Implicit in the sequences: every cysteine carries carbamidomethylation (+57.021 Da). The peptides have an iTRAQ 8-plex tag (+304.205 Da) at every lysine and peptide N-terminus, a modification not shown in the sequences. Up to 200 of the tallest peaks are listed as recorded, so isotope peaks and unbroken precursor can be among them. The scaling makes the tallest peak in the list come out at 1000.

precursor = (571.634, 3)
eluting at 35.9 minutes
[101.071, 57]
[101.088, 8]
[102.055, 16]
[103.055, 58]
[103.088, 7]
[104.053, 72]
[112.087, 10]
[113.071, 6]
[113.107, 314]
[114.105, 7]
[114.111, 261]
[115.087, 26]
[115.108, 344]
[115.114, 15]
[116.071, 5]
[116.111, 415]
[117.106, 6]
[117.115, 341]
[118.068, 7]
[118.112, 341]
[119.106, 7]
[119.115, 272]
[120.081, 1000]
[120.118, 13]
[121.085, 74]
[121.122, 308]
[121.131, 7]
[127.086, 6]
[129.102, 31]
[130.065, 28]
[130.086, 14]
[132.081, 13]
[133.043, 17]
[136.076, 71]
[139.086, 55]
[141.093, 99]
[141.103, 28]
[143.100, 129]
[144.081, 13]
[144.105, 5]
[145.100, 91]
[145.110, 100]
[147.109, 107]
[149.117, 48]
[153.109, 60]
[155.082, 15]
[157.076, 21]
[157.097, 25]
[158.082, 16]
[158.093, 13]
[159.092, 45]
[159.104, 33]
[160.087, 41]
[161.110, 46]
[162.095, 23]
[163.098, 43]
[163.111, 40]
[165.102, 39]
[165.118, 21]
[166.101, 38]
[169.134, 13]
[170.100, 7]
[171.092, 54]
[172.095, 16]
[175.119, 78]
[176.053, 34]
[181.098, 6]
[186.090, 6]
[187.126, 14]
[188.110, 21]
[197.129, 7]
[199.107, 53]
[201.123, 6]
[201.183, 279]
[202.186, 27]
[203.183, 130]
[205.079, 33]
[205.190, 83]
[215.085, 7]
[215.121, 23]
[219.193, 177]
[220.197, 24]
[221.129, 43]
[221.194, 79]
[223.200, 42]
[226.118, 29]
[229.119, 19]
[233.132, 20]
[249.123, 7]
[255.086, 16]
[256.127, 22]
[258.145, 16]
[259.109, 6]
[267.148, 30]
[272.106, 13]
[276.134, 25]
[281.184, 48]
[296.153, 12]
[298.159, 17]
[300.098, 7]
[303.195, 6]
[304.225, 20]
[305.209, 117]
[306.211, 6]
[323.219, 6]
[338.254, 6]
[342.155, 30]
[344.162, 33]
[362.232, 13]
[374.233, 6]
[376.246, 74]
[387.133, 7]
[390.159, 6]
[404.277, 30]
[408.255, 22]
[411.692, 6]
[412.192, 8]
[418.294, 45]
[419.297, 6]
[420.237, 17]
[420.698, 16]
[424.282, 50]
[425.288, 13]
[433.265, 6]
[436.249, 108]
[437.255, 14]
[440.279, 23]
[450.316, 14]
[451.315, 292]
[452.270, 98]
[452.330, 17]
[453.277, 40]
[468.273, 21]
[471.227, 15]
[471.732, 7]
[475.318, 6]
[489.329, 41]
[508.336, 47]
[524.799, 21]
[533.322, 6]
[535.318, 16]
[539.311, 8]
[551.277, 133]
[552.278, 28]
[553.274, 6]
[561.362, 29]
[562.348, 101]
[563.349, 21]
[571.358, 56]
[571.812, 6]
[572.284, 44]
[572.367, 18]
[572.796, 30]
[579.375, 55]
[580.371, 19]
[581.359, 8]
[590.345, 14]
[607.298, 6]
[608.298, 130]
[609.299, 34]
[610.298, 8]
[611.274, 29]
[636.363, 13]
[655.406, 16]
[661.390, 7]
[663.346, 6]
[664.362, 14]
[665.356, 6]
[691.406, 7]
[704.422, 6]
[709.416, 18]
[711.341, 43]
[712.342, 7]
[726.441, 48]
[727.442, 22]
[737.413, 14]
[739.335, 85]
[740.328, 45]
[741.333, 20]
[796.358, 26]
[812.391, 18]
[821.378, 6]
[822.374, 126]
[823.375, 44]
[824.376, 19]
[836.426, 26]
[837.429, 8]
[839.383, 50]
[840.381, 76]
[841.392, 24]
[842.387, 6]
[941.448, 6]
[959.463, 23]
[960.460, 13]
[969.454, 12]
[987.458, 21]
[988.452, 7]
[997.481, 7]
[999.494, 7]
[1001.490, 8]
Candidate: MDGMTFFQK (confidence 99%)
PTMs: only the fixed ones
Molecular formula: C63[13C]14H121N17[15N]2O20S2
Explained intensity: 45%
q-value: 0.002
Source protein: Chromophore lyase CpcS/CpeS (ycf58, B0JVR2)
Residues: 1-9
Taxon: Microcystis aeruginosa
Observed mass: 1711.880 Da
Marked peaks: 451.315 = y1+; 579.375 = y2+; 726.441 = y3+; 436.249 = b1+; 551.277 = b2+; 608.298 = b3+; 739.335 = b4+; 840.381 = b5+; 987.458 = b6+; 561.362 = y2-H2O+; 562.348 = y2-NH3+; 709.416 = y3-NH3+; 822.374 = b5-H2O+; 969.454 = b6-H2O+; 408.255 = a1+; 711.341 = a4+; 812.391 = a5+; 959.463 = a6+; 101.071 = imm Q; 104.053 = imm M; 305.209 = whole tag; 113.107 = reporter; 114.105 = reporter; 114.111 = reporter; 115.108 = reporter; 115.114 = reporter; 116.111 = reporter; 117.106 = reporter; 117.115 = reporter; 118.112 = reporter; 119.106 = reporter; 119.115 = reporter; 120.118 = reporter; 121.122 = reporter; 306.211 = whole tag isotope; 437.255 = b1+ isotope; 552.278 = b2+ isotope; 563.349 = y2-NH3+ isotope; 609.299 = b3+ isotope; 610.298 = b3+ 2nd isotope; 712.342 = a4+ isotope; 727.442 = y3+ isotope; 823.375 = b5-H2O+ isotope; 824.376 = b5-H2O+ 2nd isotope; 841.392 = b5+ isotope; 960.460 = a6+ isotope

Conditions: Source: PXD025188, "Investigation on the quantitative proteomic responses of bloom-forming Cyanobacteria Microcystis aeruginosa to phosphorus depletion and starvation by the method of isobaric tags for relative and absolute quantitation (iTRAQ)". The sample was prepared from Microcystis aeruginosa. The sample: strain: FACHB-905; material: cells; medium: BG-11 with varied phosphorus; time: 7 days; mixed conditions: phosphorus 5.4 mg/L (2 replicates), 0.054 mg/L (3 replicates), 0 mg/L (3 replicates); fraction: SCX fraction 7. Proteolysis: trypsin. MS/MS on Q Exactive HF, fragmentation by HCD.